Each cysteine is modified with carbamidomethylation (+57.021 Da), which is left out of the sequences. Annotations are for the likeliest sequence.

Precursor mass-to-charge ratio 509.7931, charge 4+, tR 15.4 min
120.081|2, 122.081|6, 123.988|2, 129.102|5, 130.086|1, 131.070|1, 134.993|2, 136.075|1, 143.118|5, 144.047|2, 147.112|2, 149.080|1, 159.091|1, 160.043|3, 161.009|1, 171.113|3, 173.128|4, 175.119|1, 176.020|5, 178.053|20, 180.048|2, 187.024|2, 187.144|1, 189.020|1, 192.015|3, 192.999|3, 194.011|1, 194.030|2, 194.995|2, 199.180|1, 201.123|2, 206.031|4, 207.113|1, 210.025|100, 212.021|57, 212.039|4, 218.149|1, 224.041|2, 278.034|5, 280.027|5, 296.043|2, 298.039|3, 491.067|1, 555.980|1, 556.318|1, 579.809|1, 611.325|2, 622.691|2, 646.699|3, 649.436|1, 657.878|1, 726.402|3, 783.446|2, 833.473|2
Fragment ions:
y1+ +K: 147.11
y2+ +A: 218.15
y11++: 657.88
y12++ +H: 726.40
y14++ +TL: 833.47
y14+++: 555.98
y16+++ +SL: 622.69
b2+ +VA: 171.11
y1-H2O+: 129.10
y1-NH3+: 130.09
y2-NH3+: 201.12
a2+: 143.12
y14+++ isotope: 556.32
Candidate: VASLTLHNKELQDKLQAK, high, 90%
Mods: none
Formula: C89H154N26O28
Calculated monoisotopic mass: 2035.1426 Da
Error: +0.3 ppm
Explained intensity: 10%
Cleavages seen: 6 of 17
Protein: Ankycorbin (Rai14, Q9EP71)
Precursor neutral mass: 2035.143 Da
Order not shown by the fragments: V1-A2, S3-L4, T5-L6, N8-Q16

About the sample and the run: Organism: Mus musculus. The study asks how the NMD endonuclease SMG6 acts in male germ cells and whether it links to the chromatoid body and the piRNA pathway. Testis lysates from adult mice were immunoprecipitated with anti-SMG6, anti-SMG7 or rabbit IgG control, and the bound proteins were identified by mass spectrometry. Recorded for this sample: material: testis lysate; treatment: immunoprecipitation with anti-SMG7. The digestion used trypsin. Instrument used: LTQ Orbitrap Elite. Fragmentation used: HCD.